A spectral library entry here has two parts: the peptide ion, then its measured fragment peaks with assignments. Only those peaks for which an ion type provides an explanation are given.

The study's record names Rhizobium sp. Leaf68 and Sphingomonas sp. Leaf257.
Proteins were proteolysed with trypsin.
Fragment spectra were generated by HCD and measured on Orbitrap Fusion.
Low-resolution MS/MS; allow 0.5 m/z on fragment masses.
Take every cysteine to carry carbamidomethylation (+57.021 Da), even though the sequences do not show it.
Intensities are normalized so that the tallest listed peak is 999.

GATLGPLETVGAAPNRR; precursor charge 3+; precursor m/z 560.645
```text
129.2[33] b2
175.1[35] y1
212.1[74] b3-H2O
230.1[66] b3
325.2[28] b4-H2O
610.4[74] b7
641.1[393] y12²⁺
669.6[999] y13²⁺
726.2[183] y14²⁺
776.7[88] y15²⁺
```
Reliability: confident

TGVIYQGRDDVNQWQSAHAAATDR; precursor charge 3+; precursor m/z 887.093
```text
175.0[787] y1
258.1[728] b3
371.2[509] b4
533.2[702] y5
604.4[999] y6
728.5[443] y13²⁺
741.5[764] y7
812.5[452] y8
899.5[905] y9
1027.5[484] y10
```
Reliability: confident